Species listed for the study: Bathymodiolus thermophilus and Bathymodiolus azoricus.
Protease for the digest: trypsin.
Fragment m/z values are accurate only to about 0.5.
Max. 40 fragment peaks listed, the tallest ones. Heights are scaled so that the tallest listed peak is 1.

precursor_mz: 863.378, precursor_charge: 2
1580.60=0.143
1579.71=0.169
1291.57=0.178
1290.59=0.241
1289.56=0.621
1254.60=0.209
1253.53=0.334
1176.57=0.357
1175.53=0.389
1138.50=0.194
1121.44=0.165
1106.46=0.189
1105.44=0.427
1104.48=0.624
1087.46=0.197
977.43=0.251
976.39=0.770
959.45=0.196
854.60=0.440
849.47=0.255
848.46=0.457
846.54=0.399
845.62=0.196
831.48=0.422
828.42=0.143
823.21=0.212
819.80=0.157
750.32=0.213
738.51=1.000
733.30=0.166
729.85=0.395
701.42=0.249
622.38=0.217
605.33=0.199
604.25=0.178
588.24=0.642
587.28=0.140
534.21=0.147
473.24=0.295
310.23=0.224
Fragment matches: 738.51: y12²⁺, 976.39: y7, 588.24: y4, 1104.48: y8, 1289.56: y10, 848.46: y6, 854.60: precursor-H2O²⁺, 1105.44: y8 isotope, 1175.53: y9, 1176.57: y9 isotope, 1253.53: b11, 473.24: y3, 849.47: y6 isotope, 977.43: y7 isotope, 701.42: y5, 1290.59: y10 isotope, 310.23: y2, 622.38: b6, 750.32: b7, 1254.60: b11 isotope, 605.33: b6-NH3, 1087.46: y8-NH3, 959.45: y7-NH3, 1138.50: b10, 604.25: b6-H2O, 1579.71: b13, 733.30: b7-NH3, 1121.44: b10-NH3, 819.80: y13²⁺, 534.21: b5-NH3, 1580.60: b13 isotope
Top candidate: SYGENAQQM[Oxidation]LDYYK - 99%
Mods: oxidation on M9
Chemical formula: C75H108N18O27S
Monoisotopic mass: 1724.7352 Da
Backbone bonds with an ion: 12 of 13
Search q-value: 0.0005
Order not fixed by the main ion series: G3-E4